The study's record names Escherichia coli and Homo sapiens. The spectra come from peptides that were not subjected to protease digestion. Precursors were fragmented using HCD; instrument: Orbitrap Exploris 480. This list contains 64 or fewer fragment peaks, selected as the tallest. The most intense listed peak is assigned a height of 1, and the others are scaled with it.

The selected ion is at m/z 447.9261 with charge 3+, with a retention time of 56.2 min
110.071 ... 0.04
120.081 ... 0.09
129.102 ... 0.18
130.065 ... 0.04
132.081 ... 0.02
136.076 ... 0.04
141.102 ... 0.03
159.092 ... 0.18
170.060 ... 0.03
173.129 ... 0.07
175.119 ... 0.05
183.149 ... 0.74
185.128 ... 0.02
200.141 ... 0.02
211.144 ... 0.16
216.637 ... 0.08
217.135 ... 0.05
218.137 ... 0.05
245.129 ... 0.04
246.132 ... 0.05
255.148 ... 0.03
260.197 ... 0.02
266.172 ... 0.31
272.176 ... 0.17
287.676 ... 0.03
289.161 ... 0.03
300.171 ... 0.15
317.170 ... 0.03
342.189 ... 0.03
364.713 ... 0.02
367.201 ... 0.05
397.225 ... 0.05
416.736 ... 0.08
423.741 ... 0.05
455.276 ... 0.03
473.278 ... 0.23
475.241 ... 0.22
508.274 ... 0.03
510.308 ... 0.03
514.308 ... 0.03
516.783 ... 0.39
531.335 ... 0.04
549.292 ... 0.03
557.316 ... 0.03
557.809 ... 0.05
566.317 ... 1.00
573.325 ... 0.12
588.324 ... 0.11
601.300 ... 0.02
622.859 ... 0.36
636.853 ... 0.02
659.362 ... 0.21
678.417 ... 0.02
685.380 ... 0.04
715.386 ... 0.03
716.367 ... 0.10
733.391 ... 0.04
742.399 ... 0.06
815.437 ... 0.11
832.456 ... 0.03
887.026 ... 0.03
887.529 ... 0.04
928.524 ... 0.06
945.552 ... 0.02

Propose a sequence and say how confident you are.
PIWLVSDTRRV
Conf.: 99%
Alternatives: -

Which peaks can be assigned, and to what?
- y9^2, 566.32
- a2, 183.15
- y10^2, 622.86
- y4^2, 266.17
- y8^2, 473.28
- imm W, 159.09
- IW-CO internal, 272.18
- b2, 211.14
- IW internal, 300.17
- y7-NH3, 815.44
- y6-NH3, 716.37
- y7^2, 416.74
- y8-NH3, 928.52
- b3, 397.23
- y9-NH3^2, 557.81
- y6^2, 367.20
- y4, 531.34
- y6, 733.39
- y6-H2O, 715.39
- y7, 832.46
- b4, 510.31
- y4-NH3, 514.31
- y9-H2O^2, 557.32
- y8, 945.55

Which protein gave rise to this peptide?
Phosphomevalonate kinase (PMVK, Q15126, Homo sapiens), residues 102 to 112.

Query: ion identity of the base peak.
m/z 566.317 is assigned as y9^2, that is, the last 9 residues (WLVSDTRRV), charge 2+.

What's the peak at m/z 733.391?
m/z 733.391 is identified as y6, representing the last 6 residues (SDTRRV), charge 1+.